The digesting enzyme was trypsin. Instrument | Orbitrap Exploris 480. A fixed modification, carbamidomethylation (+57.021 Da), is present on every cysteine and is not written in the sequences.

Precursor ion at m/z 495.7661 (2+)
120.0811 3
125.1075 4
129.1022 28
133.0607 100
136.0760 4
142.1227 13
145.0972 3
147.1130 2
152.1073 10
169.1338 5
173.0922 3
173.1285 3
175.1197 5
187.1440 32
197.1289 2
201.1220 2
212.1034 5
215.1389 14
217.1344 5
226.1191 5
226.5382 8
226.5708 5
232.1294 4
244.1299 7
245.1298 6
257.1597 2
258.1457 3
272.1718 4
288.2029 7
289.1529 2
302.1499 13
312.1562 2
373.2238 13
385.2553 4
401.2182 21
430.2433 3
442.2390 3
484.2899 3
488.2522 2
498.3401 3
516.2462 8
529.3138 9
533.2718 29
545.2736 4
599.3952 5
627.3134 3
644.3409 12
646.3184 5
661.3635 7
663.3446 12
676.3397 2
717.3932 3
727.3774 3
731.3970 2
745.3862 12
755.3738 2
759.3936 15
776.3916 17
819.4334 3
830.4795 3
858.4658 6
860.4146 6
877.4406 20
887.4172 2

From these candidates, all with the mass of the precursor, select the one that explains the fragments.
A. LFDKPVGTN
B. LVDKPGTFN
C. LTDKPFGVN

C, peptide LTDKPFGVN. In terms of matched b and y ions, the counts are 3 for A, 4 for B and 10 for C.

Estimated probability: 0.99
Marked peaks: imm F at 120.0811; y1 at 133.0607; a2 at 187.1440; b2-H2O at 197.1289; b2 at 215.1389; int. PF-CO at 217.1344; y2 at 232.1294; int. DK at 244.1299; int. PF at 245.1298; y3 at 289.1529; int. PFG at 302.1499; b3-H2O at 312.1562; int. KPF at 373.2238; int. PFGV at 401.2182; int. KPFG at 430.2433; int. DKPF at 488.2522; y5-NH3 at 516.2462; y5 at 533.2718; y6-NH3 at 644.3409; y6 at 661.3635; b7 at 759.3936; y7 at 776.3916; a8 at 830.4795; b8 at 858.4658; y8-NH3 at 860.4146; y8 at 877.4406